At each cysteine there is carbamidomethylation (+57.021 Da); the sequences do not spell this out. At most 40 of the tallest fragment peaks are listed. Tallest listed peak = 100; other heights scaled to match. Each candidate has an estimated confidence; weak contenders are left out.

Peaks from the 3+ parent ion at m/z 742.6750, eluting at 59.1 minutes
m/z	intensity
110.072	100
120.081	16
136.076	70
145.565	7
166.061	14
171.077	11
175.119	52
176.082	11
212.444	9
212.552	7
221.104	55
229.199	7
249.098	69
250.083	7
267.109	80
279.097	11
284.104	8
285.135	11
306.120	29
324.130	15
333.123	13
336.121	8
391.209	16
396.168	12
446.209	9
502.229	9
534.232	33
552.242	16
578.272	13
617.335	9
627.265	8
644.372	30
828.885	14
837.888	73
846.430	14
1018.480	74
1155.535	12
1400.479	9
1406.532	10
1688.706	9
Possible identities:
- EHGIDPTGTYHGDSDLQLDR (0.90)
Mods: none; Molecular formula: C93H140N28O36; Calculated monoisotopic mass: 2224.9985 Da; From protein: Tubulin beta chain (TUBB, P07437); Position in protein: 27-46; Protein's organism: Homo sapiens; Precursor neutral mass: 2225.003 Da; Peptide ends: one end was not made by the enzyme; Stretches of unproven order: E1-H2, I4-D5, P6-Y10, G12-D13, S14-D15, L16-D19
What each peak is: 110.072 (H immonium) | 136.076 (Y immonium) | 175.119 (y1) | 249.098 (b2-H2O) | 267.109 (b2) | 306.120 (b3-H2O) | 324.130 (b3) | 534.232 (b5-H2O) | 552.242 (b5) | 578.272 (y10++) | 644.372 (y5) | 828.885 (y15-H2O++) | 837.888 (y15++) | 846.430 (y7) | 1018.480 (y9) | 1155.535 (y10)

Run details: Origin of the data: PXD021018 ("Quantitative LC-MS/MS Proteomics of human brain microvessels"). The sample was sourced from Homo sapiens. Experimental condition: material: brain microvessels; extract: tryptic peptides (FASP). The sample was digested using trypsin. Fragmentation was carried out by HCD, with Q Exactive HF as the instrument.